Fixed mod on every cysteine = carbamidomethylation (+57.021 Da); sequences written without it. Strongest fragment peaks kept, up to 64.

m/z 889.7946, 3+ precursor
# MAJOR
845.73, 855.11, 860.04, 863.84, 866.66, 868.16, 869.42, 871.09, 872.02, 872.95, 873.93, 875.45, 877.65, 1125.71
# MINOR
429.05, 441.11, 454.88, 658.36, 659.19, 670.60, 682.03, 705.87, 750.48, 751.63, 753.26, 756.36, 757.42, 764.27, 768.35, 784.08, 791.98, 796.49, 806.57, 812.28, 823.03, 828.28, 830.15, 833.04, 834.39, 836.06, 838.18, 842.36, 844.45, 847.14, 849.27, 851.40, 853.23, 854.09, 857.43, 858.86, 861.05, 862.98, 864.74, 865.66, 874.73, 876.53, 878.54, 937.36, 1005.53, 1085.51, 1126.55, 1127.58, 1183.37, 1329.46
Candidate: DSFGAYIISMATAPSDVLAVELLQR
Certainty: high, 90%
Other contenders: nothing close
Modified residues: none | Formula: C119H191N29O38S | Calculated mass: 2666.3626 Da | Error: -0.2 ppm | Explained intensity: 15% | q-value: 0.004 | Measured neutral mass: 2666.362 Da | Cleavage: one end was not made by the enzyme | Order not shown by the fragments: D1-S9, P14-V17, L18-V20, E21-L23, Q24-R25
Ion assignments: 658.36 y5+, 670.60 y12++, 705.87 y13++, 756.36 y14++, 791.98 y15++, 855.11 b17-H2O++, 857.43 y16++, 863.84 b17++, 1085.51 b10+, 1183.37 b23++

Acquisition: The protease here was trypsin. Fragmented using CID. Fragment masses are of low resolution, good to about 0.5 m/z.